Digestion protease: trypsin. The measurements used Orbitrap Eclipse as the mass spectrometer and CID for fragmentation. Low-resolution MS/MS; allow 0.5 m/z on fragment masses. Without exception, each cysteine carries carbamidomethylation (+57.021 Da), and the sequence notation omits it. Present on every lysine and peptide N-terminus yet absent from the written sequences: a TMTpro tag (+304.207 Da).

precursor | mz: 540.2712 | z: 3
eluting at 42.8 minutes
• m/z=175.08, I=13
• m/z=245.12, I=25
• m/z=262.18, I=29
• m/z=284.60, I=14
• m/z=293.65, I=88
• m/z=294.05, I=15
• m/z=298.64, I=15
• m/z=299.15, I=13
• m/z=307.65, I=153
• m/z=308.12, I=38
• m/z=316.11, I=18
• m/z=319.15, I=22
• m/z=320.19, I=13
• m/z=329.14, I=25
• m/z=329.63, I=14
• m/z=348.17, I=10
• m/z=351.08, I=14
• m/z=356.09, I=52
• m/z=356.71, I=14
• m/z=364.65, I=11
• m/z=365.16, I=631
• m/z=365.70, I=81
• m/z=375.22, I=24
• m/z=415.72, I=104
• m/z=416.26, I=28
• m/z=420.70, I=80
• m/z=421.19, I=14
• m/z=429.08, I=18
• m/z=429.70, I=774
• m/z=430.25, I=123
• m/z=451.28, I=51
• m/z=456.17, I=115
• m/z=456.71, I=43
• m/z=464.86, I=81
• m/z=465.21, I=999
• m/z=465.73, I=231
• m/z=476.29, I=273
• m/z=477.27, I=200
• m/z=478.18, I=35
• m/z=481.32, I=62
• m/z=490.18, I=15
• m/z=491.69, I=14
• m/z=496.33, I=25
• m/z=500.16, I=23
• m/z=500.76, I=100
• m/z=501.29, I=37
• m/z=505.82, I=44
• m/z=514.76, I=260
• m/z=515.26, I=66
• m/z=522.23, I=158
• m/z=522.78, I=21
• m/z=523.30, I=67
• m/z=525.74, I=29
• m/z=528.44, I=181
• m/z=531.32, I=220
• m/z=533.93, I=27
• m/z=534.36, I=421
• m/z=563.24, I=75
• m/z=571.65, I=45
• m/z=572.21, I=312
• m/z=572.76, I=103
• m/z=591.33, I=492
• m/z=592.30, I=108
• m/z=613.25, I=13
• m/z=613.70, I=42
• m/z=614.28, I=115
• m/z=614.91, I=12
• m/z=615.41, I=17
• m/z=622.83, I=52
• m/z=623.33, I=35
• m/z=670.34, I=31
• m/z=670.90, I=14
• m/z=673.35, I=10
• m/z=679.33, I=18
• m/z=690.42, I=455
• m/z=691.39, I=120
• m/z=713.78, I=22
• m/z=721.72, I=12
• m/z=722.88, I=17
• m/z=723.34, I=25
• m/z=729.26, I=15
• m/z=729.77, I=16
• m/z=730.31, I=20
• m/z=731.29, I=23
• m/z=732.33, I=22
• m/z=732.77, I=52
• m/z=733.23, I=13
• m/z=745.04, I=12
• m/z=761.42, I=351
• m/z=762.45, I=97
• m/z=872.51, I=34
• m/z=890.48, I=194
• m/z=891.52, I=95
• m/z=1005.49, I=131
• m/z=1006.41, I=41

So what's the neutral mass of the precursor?
The expression (m/z − 1.00728) × 3 evaluates to 1617.792 Da.

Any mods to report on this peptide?
No modifications to list.

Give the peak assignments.
y2 262.18; y3 375.22; y4 476.29; y5 591.33; y6 690.42; y7 761.42; y8 890.48; y9 1005.49; b3 614.28; b3^2 307.65; b4^2 365.16; b5^2 429.70; b6^2 465.21; b7^2 514.76; b8^2 572.76; b9^2 622.83; y2-NH3 245.12; b6-H2O^2 456.17; b10-H2O^2 670.34; precursor-H2O^3 534.36; y5 iso1 592.30; y6 iso1 691.39; y7 iso1 762.45; y8 iso1 891.52; y9 iso1 1006.41

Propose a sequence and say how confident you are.
GDHDEAVDTLSR - near certain, 99%